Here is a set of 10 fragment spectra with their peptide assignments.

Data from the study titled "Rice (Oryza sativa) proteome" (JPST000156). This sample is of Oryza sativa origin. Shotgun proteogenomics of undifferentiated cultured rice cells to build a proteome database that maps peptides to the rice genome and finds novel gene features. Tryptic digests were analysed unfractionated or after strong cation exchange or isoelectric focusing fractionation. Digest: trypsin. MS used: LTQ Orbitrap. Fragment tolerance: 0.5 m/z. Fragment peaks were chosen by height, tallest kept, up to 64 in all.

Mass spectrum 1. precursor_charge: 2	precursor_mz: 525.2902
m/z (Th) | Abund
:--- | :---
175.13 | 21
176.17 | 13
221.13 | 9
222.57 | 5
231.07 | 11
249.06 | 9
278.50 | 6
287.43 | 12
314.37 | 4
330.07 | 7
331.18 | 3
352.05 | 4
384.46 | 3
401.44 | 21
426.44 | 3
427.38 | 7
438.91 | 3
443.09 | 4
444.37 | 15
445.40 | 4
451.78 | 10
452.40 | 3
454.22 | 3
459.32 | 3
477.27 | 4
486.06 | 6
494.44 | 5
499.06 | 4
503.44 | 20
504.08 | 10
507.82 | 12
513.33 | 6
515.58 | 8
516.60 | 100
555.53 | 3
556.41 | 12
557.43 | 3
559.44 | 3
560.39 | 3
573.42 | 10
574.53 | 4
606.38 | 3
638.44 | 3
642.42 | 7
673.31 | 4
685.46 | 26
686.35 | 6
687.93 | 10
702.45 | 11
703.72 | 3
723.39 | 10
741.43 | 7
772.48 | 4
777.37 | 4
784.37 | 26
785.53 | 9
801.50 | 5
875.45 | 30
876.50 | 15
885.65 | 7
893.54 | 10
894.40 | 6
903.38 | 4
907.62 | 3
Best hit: FTVEELRR
Confidence: confident, 99%
Formula: C46H76N14O14
Monoisotopic mass: 1048.5665 Da
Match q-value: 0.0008
Fragment assignments:
175.13 y1
221.13 a2
231.07 b2-18
249.06 b2
287.43 y4^2
401.44 y6^2
427.38 y3-17
444.37 y3
445.40 y3 isotope
451.78 y7^2
459.32 b4-18
477.27 b4
516.60 prec-18^2
556.41 y4-17
557.43 y4-17 isotope
573.42 y4
574.53 y4 isotope
606.38 b5
685.46 y5-17
686.35 y5-17 isotope
702.45 y5
784.37 y6-17
785.53 y6-17 isotope
801.50 y6
875.45 b7
876.50 b7 isotope

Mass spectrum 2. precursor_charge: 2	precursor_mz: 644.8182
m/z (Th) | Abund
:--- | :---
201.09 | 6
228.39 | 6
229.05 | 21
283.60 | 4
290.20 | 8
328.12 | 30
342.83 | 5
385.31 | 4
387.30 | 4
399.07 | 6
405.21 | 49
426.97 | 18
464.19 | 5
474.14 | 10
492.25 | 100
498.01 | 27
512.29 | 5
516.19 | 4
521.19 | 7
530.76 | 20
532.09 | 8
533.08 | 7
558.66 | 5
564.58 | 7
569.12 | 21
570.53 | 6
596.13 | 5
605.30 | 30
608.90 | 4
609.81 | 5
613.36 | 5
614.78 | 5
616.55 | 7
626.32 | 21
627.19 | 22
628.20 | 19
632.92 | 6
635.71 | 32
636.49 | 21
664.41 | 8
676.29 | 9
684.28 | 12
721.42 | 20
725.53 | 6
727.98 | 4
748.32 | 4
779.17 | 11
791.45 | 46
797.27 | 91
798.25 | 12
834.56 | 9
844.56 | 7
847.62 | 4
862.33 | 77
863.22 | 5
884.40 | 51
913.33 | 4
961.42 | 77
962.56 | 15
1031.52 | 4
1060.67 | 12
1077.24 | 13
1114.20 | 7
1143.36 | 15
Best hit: DLVVADALSDDR
Confidence: confident, 99%
Formula: C53H89N15O22
Monoisotopic mass: 1287.6307 Da
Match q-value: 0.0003
Fragment assignments:
201.09 a2
229.05 b2
290.20 y2
328.12 b3
399.07 a4
405.21 y3
426.97 b4
474.14 y4-18
492.25 y4
498.01 b5
530.76 y10^2
605.30 y5
613.36 b6
635.71 prec-18^2
676.29 y6
684.28 b7
791.45 y7
797.27 b8
798.25 b8 isotope
862.33 y8
863.22 y8 isotope
884.40 b9
961.42 y9
962.56 y9 isotope
1060.67 y10

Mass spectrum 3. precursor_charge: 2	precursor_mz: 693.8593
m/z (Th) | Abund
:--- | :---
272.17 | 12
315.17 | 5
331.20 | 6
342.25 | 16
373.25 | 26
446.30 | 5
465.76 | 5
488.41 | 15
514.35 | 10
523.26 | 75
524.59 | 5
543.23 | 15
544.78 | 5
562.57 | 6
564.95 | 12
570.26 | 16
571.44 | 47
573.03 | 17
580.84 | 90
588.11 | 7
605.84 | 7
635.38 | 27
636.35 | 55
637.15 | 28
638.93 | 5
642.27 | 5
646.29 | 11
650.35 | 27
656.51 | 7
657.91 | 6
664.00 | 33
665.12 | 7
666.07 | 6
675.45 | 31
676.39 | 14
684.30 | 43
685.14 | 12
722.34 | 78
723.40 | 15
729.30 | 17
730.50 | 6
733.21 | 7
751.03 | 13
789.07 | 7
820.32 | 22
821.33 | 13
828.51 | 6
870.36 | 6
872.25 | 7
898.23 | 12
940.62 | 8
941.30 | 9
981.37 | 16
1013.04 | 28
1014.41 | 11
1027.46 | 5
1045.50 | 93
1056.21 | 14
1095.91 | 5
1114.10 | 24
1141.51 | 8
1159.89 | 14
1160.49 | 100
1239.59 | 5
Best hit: LIDPQSSEADLAK
Confidence: confident, 99%
Formula: C59H99N15O23
Monoisotopic mass: 1385.7038 Da
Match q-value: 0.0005
Species: Oryza sativa
Fragment assignments:
331.20 y3
342.25 b3
446.30 y4
514.35 y10-18^2
523.26 y10^2
580.84 y11^2
636.35 b6-18
637.15 b6-18 isotope
646.29 y6
733.21 y7
820.32 y8
821.33 y8 isotope
870.36 b8
941.30 b9
1027.46 y10-18
1045.50 y10
1141.51 a11
1160.49 y11

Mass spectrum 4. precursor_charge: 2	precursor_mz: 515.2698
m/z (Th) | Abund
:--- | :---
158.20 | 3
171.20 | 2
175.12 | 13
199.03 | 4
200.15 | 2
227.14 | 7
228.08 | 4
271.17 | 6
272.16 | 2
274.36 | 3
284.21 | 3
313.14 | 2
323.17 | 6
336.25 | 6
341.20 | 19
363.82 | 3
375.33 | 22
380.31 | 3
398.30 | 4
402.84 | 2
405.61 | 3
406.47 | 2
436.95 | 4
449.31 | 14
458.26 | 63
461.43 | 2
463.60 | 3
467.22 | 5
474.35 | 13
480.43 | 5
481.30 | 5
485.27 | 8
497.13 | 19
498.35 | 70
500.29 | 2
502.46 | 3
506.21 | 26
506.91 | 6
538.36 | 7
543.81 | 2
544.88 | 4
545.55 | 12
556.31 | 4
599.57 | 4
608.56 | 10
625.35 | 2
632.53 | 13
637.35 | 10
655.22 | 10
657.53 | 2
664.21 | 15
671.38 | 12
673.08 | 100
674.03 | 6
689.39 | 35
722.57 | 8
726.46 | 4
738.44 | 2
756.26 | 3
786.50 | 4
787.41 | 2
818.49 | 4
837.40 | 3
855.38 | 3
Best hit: GGPEGSAVTVR
Confidence: confident, 99%
Formula: C42H72N14O16
Monoisotopic mass: 1028.5251 Da
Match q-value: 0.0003
Fragment assignments:
158.20 y1-17
175.12 y1
274.36 y2
313.14 a4
323.17 b4-18
341.20 b4
375.33 y3
398.30 b5
449.31 y9-18^2
458.26 y9^2
467.22 b6-18
474.35 y4
485.27 b6
506.21 prec-18^2
538.36 b7-18
545.55 y5
556.31 b7
632.53 y6
637.35 b8-18
655.22 b8
671.38 y7-18
689.39 y7
738.44 b9-18
818.49 y8
837.40 b10-18
855.38 b10

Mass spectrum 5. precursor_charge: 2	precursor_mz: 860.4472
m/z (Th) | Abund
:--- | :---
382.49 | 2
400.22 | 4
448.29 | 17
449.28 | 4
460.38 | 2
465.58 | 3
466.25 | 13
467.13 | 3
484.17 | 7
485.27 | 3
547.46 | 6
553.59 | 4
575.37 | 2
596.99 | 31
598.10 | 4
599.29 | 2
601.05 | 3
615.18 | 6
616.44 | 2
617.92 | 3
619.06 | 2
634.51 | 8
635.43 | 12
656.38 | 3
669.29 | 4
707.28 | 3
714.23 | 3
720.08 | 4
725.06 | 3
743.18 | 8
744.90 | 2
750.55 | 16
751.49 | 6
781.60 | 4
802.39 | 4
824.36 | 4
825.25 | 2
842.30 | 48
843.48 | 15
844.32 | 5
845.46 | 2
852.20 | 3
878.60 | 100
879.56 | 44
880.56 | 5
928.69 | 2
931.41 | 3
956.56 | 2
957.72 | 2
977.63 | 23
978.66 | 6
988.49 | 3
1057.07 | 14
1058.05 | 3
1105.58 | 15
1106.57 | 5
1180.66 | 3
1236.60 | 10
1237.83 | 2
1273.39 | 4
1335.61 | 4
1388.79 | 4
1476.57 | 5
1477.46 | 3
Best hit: (-17.03)-QGITTMQVPFSFRPK
Confidence: confident, 99%
Formula: C79H122N20O21S
Monoisotopic mass: 1718.8814 Da
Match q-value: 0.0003
Fragment assignments:
400.22 y3
466.25 b5-18
484.17 b5
485.27 b5 isotope
547.46 y4
596.99 b6-18
615.18 b6
634.51 y5
743.18 b7
824.36 b8-18
842.30 b8
843.48 b8 isotope
878.60 y7
879.56 y7 isotope
977.63 y8
978.66 y8 isotope
1105.58 y9
1106.57 y9 isotope
1236.60 y10
1476.57 b13
1477.46 b13 isotope

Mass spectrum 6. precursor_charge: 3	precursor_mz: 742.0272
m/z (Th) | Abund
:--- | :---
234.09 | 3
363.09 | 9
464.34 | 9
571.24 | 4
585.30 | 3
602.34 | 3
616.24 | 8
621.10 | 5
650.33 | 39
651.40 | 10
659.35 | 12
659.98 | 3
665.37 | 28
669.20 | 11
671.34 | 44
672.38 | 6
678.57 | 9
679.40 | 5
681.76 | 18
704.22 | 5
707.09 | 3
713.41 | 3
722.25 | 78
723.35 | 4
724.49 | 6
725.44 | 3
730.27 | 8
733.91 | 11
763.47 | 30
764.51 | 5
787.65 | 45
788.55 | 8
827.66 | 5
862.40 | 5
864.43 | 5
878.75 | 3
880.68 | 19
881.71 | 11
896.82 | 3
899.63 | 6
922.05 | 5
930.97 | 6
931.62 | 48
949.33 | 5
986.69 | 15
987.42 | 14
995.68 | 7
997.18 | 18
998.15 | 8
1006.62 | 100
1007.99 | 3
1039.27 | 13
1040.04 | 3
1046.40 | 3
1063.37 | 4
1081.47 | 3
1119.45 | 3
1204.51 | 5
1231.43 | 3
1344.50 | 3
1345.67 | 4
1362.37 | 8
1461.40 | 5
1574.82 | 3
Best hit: LVPFNPEYEDASVLWTESK
Confidence: confident, 99%
Formula: C103H150N22O33
Monoisotopic mass: 2223.0736 Da
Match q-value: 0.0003
Fragment assignments:
234.09 y2
363.09 y3
464.34 y4
571.24 b5
650.33 y5
681.76 b12^2
722.25 b13-18^2
763.47 y6
764.51 y6 isotope
787.65 b14^2
827.66 y14^2
862.40 y7
880.68 b15^2
931.62 b16^2
987.42 b17-18^2 or b17-17^2
1006.62 y17^2
1039.27 b18^2
1204.51 b10
1345.67 b12-17
1574.82 b14

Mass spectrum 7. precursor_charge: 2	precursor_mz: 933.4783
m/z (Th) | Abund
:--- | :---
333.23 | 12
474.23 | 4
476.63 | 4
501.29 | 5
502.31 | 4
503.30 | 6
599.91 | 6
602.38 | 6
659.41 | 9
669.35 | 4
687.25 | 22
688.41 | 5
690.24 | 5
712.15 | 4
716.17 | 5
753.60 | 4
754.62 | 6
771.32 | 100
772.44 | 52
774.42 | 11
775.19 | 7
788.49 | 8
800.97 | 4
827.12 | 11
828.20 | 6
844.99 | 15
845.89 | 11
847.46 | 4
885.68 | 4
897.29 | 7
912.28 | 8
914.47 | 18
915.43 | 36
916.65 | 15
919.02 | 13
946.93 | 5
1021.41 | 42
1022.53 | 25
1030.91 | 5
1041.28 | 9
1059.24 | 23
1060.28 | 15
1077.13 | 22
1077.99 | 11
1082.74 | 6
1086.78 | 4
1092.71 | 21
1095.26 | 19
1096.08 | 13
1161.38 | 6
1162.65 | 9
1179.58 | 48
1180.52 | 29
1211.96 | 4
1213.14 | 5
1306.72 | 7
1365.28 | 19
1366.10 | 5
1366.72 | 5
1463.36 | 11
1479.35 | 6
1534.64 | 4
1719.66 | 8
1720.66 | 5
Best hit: GGIC(+57.02)LWSASYPGNVASVK
Confidence: fairly confident, 90%
Formula: C83H128N22O25S
Monoisotopic mass: 1864.9142 Da
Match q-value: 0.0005
Fragment assignments:
333.23 y3
501.29 b5
503.30 y5
659.41 a6
669.35 b6-18
687.25 b6
688.41 b6 isotope
771.32 y8
772.44 y8 isotope
774.42 b7
827.12 b8-18
828.20 b8-18 isotope
914.47 b9-18
1021.41 y10
1022.53 y10 isotope
1092.71 y11
1095.26 b10
1096.08 b10 isotope
1161.38 y12-18
1162.65 y12-17
1179.58 y12
1180.52 y12 isotope
1719.66 b17
1720.66 b17 isotope

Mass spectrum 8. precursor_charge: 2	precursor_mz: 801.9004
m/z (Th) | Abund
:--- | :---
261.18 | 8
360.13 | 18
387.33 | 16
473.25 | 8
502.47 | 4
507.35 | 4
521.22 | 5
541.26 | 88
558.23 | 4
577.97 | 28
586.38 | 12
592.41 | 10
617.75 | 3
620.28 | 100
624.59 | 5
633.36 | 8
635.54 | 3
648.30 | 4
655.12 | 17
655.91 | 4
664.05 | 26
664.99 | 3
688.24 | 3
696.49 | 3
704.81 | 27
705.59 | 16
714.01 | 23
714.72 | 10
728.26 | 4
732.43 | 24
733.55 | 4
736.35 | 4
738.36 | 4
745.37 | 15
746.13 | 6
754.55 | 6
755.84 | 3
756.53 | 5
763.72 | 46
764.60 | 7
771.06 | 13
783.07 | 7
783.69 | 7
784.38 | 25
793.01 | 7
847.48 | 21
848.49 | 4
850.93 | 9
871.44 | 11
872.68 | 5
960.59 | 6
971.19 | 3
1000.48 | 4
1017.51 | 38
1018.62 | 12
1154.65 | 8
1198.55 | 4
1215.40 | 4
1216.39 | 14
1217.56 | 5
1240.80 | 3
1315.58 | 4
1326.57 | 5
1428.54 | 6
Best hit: LYGDHGLDVMDVLR
Confidence: confident, 99%
Formula: C70H111N19O22S
Monoisotopic mass: 1601.7872 Da
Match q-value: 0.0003
Fragment assignments:
387.33 y3
502.47 y4
558.23 a5
577.97 y10^2
586.38 b5
633.36 y5
635.54 y11^2
664.05 y12^2
732.43 y6
733.55 y6 isotope
738.36 b7-18
745.37 y13^2
756.53 b7
793.01 prec-18^2
847.48 y7
848.49 y7 isotope
871.44 b8
960.59 y8
1000.48 y9-17
1017.51 y9
1018.62 y9 isotope
1154.65 y10
1198.55 b11-18
1315.58 b12
1326.57 y12

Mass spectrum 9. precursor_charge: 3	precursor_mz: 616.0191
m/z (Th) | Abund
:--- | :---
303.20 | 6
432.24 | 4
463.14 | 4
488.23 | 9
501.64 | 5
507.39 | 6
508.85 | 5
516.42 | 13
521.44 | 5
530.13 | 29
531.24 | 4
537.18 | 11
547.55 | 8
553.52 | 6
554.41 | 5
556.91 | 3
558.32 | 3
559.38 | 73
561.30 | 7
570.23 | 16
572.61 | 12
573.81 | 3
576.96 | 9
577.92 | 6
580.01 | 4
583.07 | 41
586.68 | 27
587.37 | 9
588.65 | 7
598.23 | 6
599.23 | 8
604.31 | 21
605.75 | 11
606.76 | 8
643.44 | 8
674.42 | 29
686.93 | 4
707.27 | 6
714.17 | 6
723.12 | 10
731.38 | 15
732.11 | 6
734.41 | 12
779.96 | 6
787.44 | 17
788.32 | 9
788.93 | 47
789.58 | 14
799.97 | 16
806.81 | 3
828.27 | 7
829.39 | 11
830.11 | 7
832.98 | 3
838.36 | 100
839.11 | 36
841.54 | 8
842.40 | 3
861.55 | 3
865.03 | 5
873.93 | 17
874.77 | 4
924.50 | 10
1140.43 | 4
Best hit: VAVDNHASQHLLSLLTK
Confidence: confident, 99%
Formula: C81H136N24O25
Monoisotopic mass: 1845.0108 Da
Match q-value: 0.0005
Fragment assignments:
488.23 y13^3
530.13 b10^2
559.38 y15^3
561.30 y5
570.23 y10^2
583.07 y16^3
586.68 b11^2
605.75 y11^2
643.44 b12^2
674.42 y6
686.93 b13^2
707.27 b7
731.38 y13^2
734.41 b14-18^2
787.44 y7
788.32 y7 isotope
788.93 y14^2
799.97 b15^2
829.39 y15-18^2
838.36 y15^2
841.54 b16-18^2
873.93 y16^2
924.50 y8

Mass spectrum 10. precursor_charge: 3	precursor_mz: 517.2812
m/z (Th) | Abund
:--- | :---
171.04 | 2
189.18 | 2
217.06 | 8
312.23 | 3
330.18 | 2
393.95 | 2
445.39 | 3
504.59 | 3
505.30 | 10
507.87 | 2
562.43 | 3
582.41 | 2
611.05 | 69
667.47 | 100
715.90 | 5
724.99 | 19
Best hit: TDLPNVVELYMKK
Confidence: fairly confident, 90%
Formula: C70H116N16O21S
Monoisotopic mass: 1548.8222 Da
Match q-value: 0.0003
Fragment assignments:
217.06 b2
330.18 b3
445.39 y11^3
505.30 y8^2
562.43 y9^2
611.05 y10^2
667.47 y11^2
715.90 y12-18^2
724.99 y12^2